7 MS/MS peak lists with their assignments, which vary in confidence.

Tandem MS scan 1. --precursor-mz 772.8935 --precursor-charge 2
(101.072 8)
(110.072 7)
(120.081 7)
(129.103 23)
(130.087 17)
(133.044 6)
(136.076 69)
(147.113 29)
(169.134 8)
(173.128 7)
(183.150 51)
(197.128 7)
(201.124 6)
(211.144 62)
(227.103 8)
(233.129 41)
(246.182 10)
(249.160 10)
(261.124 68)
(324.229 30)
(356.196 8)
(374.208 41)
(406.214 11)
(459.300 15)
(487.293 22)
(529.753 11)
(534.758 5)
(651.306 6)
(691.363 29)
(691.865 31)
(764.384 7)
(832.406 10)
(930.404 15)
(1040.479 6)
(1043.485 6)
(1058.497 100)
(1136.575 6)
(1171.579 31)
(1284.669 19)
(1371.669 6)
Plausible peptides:
  YPILPEYLQC(+57.02)VK and a sodium ion in place of a proton (+21.982 Da), position not fixed by the fragments (90%)
What each peak is: 147.113 = y1, 246.182 = y2, 406.214 = y3, 1058.497 = y8, 529.753 = y8++, 1171.579 = y9, 1284.669 = y10, 691.363 = y11++, 261.124 = b2, 374.208 = b3, 487.293 = b4, 129.103 = y1-H2O, 130.087 = y1-NH3, 1040.479 = y8-H2O, 356.196 = b3-H2O, 233.129 = a2, 459.300 = a4, 764.384 = p-NH3++, 183.150 = internal PI-CO, 211.144 = internal PI, 324.229 = internal PIL, 101.072 = immonium Q, 133.044 = immonium C(cam), 136.076 = immonium Y, 691.865 = y11++ iso1

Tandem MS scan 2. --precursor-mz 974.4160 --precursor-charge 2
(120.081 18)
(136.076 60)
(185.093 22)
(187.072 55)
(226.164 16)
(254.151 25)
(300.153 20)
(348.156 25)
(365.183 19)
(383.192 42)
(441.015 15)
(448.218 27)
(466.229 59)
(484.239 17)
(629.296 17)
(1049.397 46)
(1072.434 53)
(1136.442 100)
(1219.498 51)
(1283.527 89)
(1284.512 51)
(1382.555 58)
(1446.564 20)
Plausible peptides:
  EGITTYFSGNC(+57.02)TM(+15.99)EDAK(+8.01) (90%)
Modifications: carbamidomethylation on C11, oxidation on M13 and a heavy SILAC label on K17
Precursor mass error: +2.9 ppm
What each peak is: 226.164 = y2, 1049.397 = y9, 1136.442 = y10, 1283.527 = y11, 1446.564 = y12, 187.072 = b2, 300.153 = b3, 383.192 = b4-H2O, 484.239 = b5-H2O, 120.081 = immonium F, 136.076 = immonium Y

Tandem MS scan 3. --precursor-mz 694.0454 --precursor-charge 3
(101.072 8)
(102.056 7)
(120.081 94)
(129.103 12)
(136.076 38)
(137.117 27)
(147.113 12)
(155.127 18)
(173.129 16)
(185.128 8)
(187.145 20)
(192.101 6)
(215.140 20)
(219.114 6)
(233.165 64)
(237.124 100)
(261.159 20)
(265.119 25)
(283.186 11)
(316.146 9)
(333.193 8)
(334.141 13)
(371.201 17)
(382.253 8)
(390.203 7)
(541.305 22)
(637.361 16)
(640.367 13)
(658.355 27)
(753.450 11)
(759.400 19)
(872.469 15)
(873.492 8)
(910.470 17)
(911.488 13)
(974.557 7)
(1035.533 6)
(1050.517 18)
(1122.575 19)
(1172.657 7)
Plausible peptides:
  LFEISDIVIK(+8.01)DSNTDVGAK(+8.01) (80%)
What each peak is: 155.127 = y1, 283.186 = y3, 382.253 = y4, 261.159 = b2, 390.203 = b3, 137.117 = y1-H2O, 233.165 = a2, 102.056 = immonium E, 120.081 = immonium F

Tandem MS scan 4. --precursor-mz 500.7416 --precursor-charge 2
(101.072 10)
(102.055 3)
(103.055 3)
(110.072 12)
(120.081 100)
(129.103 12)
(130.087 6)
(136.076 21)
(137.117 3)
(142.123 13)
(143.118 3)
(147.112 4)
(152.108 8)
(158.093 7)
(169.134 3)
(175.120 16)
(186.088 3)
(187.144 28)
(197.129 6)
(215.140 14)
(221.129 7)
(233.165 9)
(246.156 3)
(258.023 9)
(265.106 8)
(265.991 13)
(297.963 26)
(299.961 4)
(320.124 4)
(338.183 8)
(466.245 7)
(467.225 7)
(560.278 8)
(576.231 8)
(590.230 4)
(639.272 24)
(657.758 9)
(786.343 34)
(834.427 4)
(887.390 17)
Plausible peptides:
  LTFD(+57.02)EYR (75%)
What each peak is: 175.120 = y1, 338.183 = y2, 467.225 = y3, 639.272 = y4, 786.343 = y5, 887.390 = y6, 215.140 = b2, 158.093 = y1-NH3, 197.129 = b2-H2O, 187.144 = a2, 320.124 = internal FD(+57.02), 102.055 = immonium E, 120.081 = immonium F, 136.076 = immonium Y

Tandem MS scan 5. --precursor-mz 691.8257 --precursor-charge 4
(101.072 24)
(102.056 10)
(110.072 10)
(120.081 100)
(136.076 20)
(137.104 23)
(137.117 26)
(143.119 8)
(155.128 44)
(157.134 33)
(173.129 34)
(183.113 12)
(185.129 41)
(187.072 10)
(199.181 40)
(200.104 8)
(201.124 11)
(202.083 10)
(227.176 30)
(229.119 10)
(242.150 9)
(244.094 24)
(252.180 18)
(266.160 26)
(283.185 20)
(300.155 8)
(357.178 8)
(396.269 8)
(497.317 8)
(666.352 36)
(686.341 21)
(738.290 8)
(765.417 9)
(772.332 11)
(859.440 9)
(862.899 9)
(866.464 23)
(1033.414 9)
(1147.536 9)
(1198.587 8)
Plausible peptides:
  LLEDGEDFNLGDALDSSNSM(+15.99)QTIQK(+8.01) (90%)
Modifications: oxidation on M20 and a heavy SILAC label on K25
Precursor mass error: +3.6 ppm
What each peak is: 155.128 = y1, 283.185 = y2, 396.269 = y3, 497.317 = y4, 859.440 = y7, 1147.536 = y10, 227.176 = b2, 772.332 = b7, 137.117 = y1-H2O, 266.160 = y2-NH3, 199.181 = a2, 244.094 = internal GDA, 300.155 = internal DAL, 357.178 = internal LGDA, 101.072 = immonium Q, 102.056 = immonium E, 120.081 = immonium F

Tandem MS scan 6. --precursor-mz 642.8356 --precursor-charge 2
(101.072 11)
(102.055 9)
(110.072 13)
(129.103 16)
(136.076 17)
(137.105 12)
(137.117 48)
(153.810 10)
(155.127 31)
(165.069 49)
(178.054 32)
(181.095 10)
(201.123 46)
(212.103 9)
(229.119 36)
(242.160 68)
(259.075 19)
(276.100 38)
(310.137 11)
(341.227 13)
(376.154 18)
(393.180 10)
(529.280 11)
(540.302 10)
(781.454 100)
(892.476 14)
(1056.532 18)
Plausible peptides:
  VEM(+15.99)QPTELVSK(+8.01) (99%)
Modifications: oxidation on M3 and a heavy SILAC label on K11
Precursor mass error: +3.4 ppm
What each peak is: 155.127 = y1, 242.160 = y2, 341.227 = y3, 781.454 = y7, 229.119 = b2, 376.154 = b3, 137.117 = y1-H2O, 892.476 = y8-NH3, 201.123 = a2, 276.100 = internal M(+15.99)Q, 540.302 = internal PTELV, 101.072 = immonium Q, 102.055 = immonium E

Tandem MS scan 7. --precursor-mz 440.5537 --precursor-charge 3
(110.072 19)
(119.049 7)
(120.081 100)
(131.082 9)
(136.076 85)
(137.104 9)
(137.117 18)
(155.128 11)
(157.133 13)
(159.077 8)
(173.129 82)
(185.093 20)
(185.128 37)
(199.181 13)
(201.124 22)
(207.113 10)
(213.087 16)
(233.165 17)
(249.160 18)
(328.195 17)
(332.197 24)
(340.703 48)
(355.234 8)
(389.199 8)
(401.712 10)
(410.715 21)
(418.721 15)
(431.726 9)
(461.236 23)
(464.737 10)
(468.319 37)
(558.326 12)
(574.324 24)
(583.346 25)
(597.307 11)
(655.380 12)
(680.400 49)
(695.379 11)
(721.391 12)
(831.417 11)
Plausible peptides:
  YLDPSFFQHR(+10.01) (45%)
What each peak is: 185.128 = y1, 597.307 = y4, 831.417 = y6, 464.737 = y7++, 249.160 = a2, 110.072 = immonium H, 120.081 = immonium F, 136.076 = immonium Y

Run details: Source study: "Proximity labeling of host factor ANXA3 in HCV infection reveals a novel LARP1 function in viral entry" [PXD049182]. SILAC-labeled Huh7.5 cells, biotin labeling, streptavidin pull-down of mixed light/heavy lysates, SDS-PAGE and in-gel trypsin digestion; nanoAcquity C18 60 min gradient, Q Exactive DDA top15 HCD. Experimental condition: organism: Homo sapiens; hepatitis C virus; strain: Huh7.5; material: cell lysate streptavidin pull-down; extract: biotinylated proteins, streptavidin enrichment, in-gel trypsin digest. Protease for the digest: trypsin. Instrument and fragmentation method: Q Exactive, HCD.